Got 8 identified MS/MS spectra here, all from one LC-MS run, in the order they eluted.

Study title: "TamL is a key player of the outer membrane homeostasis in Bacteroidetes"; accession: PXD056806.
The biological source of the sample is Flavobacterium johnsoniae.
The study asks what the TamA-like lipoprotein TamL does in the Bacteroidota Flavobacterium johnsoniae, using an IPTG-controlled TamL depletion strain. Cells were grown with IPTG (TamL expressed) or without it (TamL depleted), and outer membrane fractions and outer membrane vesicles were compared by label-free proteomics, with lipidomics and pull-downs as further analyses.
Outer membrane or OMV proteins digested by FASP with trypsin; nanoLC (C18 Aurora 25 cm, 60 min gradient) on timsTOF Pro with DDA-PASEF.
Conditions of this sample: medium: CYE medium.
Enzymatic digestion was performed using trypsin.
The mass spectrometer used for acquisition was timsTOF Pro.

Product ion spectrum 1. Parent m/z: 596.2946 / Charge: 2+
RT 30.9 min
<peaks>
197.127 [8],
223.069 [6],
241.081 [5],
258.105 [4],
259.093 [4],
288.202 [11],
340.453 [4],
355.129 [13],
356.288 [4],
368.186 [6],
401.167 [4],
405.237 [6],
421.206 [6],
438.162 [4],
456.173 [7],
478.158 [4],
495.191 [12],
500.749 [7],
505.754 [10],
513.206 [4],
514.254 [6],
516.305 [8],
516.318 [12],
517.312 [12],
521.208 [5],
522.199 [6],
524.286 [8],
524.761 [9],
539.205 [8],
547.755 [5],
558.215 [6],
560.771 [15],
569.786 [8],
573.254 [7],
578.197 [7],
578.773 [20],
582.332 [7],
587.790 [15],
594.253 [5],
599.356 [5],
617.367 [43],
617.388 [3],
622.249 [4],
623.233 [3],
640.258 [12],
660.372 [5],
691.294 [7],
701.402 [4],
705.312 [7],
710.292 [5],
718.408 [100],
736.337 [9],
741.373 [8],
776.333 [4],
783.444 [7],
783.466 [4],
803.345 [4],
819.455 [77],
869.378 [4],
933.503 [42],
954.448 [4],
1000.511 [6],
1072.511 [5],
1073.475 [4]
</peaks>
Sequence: EENTTTLDIR
Confidence in the match: confident
Not ruled out: none
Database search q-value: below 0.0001; Order not fixed by the main ion series: L7-D8, I9-R10
Ions assigned: {"b2-H2O+": 241.08, "b2+": 259.09, "y2+": 288.20, "b3-H2O+": 355.13, "b4-H2O+": 456.17, "y4+": 516.32, "b5-NH3+": 558.22, "precursor-NH3++": 587.79, "y5-H2O+": 599.36, "y5+": 617.37, "y6+": 718.41, "y7+": 819.46, "y8+": 933.50}

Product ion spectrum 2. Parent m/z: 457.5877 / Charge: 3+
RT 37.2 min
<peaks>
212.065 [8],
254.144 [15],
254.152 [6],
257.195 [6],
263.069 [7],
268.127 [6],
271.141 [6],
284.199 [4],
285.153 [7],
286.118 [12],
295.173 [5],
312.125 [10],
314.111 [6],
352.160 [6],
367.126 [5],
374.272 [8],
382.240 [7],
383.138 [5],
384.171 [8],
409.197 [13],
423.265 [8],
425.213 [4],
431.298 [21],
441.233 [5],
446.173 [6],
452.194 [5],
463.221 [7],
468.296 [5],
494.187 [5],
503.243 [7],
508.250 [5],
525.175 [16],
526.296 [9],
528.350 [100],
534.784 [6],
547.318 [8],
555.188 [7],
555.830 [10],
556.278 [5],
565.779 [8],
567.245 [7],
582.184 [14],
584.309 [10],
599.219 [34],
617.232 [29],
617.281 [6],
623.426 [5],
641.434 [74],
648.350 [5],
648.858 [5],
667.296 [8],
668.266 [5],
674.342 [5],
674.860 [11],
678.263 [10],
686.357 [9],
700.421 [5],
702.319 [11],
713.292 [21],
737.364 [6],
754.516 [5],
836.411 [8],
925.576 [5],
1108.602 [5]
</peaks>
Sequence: EMANNGLIPGVKK
Confidence in the match: confident
Not ruled out: none
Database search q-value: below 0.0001; Order not fixed by the main ion series: E1-M2, A3-N4, N5-G6, V11-K13
Ions assigned: {"y2-H2O+": 257.20, "internal-NGL": 285.15, "b3-H2O+": 314.11, "y3+": 374.27, "y4+": 431.30, "b4+": 446.17, "y5+": 528.35, "y11-NH3++": 547.32, "y11++": 555.83, "b6-H2O+": 599.22, "b6+": 617.23, "y6+": 641.43, "b7-NH3+": 713.29, "y7+": 754.52, "y9+": 925.58}

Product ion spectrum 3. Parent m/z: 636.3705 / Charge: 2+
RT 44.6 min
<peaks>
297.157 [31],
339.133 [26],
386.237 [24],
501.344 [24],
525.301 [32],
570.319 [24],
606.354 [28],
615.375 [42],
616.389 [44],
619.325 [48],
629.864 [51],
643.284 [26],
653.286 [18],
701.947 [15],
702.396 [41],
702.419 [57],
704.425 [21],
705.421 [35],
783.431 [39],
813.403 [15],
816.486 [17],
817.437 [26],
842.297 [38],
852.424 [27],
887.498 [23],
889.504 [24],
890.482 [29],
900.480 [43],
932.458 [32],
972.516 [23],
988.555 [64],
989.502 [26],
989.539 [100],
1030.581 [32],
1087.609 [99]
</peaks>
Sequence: ALVTNASNGAILK
Confidence in the match: confident
Not ruled out: none
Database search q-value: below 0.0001; Order not fixed by the main ion series: A1-L2, N5-A6, G9-K13
Ions assigned: {"y5+": 501.34, "b6+": 570.32, "y6+": 615.38, "y7+": 702.42, "y9+": 887.50, "y10+": 988.56, "y11+": 1087.61}

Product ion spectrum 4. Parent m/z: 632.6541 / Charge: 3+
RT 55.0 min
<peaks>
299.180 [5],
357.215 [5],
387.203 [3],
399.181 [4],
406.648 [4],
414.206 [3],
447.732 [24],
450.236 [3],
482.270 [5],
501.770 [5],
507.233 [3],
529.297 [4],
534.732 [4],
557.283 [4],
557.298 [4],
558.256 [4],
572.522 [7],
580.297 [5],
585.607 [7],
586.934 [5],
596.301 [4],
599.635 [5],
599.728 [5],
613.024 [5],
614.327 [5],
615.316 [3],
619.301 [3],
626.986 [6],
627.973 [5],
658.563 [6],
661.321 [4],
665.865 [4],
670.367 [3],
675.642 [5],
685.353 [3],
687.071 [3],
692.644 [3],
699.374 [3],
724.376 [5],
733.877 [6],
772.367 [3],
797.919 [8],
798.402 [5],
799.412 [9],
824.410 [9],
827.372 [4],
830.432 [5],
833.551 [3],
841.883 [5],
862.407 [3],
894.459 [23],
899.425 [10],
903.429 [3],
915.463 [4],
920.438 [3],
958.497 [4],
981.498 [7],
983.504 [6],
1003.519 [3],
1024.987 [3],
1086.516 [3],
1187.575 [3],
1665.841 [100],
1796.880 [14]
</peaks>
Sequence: VMAEDKLQSPSIDFTSK
Confidence in the match: fairly confident
Not ruled out: none
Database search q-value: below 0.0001; Order not fixed by the main ion series: A3-Q8, P10-K17
Ions assigned: {"internal-DKL": 357.22, "y8++": 447.73, "y16+++": 599.64, "internal-PSIDFT": 661.32, "y13-H2O++": 724.38, "y15-H2O++": 824.41, "y8+": 894.46, "b8+": 915.46, "y9+": 981.50, "y15+": 1665.84, "y16+": 1796.88}

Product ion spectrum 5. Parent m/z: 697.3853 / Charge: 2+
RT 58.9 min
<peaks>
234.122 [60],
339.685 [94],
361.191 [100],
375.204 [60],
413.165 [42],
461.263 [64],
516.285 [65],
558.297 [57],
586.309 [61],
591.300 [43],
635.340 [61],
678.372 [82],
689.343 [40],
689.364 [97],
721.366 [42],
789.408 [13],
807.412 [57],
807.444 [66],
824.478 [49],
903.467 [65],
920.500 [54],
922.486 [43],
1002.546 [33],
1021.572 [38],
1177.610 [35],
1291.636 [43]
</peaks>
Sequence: LNFVLENNFKR
Confidence in the match: fairly confident
Not ruled out: none
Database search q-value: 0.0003; Order not fixed by the main ion series: L1-F3, N7-R11
Ions assigned: {"y5++": 339.69, "internal-NFV": 361.19, "b3+": 375.20, "y5+": 678.37, "y6-H2O+": 789.41, "y6+": 807.41, "y7-NH3+": 903.47, "y7+": 920.50, "y8-NH3+": 1002.55}

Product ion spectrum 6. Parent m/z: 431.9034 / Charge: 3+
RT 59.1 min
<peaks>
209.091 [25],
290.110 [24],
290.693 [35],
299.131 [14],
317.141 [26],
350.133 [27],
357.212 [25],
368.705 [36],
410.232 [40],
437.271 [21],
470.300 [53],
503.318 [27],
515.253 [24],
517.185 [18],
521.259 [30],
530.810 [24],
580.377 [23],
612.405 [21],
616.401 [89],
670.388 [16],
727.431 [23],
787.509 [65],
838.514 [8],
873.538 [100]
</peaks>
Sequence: YADASGLLDKLK
Confidence in the match: fairly confident
Not ruled out: none
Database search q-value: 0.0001; Order not fixed by the main ion series: Y1-D3, S5-L7, D9-K12
Ions assigned: {"b3+": 350.13, "internal-LDK": 357.21, "y8++": 437.27, "y4+": 503.32, "y5+": 616.40, "y8+": 873.54}

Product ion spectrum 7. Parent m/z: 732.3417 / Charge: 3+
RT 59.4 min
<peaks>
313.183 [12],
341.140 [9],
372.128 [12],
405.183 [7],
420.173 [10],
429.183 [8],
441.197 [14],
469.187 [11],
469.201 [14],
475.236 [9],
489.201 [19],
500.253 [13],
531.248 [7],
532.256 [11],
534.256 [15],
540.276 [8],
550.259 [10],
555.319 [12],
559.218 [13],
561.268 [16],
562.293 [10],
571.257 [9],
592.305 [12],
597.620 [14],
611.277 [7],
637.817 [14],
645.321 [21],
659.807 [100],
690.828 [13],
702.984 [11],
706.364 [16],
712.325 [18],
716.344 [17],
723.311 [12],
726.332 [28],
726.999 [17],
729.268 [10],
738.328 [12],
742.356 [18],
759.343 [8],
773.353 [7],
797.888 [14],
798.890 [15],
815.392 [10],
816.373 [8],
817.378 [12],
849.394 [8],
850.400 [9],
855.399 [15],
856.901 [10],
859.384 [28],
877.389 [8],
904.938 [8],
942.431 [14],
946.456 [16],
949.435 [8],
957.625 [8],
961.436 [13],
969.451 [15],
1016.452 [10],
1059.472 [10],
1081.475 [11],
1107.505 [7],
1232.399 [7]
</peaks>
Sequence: QEEVDYLAQNGVHYSWEK
Confidence in the match: fairly confident
Not ruled out: none
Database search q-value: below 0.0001; Order not fixed by the main ion series: Q1-E2, A8-V12, Y14-K18
Ions assigned: {"b4-NH3+": 469.19, "y4-H2O+": 531.25, "y11++": 659.81, "y5+": 712.33, "y12++": 716.34, "precursor-H2O+++": 726.33, "b13++": 742.36, "y13++": 797.89, "y6+": 849.39, "y14++": 855.40, "b7-H2O+": 859.38, "b7+": 877.39, "y15++": 904.94, "y16++": 969.45, "b17-NH3++": 1016.45, "b9-NH3+": 1059.47}

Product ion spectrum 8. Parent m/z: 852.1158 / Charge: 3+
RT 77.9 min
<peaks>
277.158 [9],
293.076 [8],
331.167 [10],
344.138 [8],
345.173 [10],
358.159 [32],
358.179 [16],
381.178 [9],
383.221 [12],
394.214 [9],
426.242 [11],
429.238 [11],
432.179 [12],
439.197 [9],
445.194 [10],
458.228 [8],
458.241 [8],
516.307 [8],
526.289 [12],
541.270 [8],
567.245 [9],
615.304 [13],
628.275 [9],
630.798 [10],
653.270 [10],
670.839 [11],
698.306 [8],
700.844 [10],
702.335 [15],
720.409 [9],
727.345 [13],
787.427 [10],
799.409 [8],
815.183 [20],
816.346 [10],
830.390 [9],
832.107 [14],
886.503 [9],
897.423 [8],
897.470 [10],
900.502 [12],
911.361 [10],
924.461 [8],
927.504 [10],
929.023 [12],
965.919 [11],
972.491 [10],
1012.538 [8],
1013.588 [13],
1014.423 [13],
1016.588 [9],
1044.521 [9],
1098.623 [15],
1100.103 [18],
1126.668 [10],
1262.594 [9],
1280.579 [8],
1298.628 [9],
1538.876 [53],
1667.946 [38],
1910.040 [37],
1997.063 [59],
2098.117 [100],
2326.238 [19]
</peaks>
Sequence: LDEVTSGWQPSDLIIIAARPGMGK
Confidence in the match: fairly confident
Not ruled out: none
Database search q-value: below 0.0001; Order not fixed by the main ion series: L1-D2, W8-Q9, P10-L13, A17-K24
Ions assigned: {"b3+": 358.16, "y8++": 394.21, "internal-SDLI": 429.24, "internal-DEVT": 445.19, "internal-PSDLI": 526.29, "b7+": 702.34, "y8+": 787.43, "y9+": 900.50, "y10+": 1013.59, "y11+": 1126.67, "y15+": 1538.88, "y18+": 1910.04, "y19+": 1997.06, "y20+": 2098.12, "y22+": 2326.24}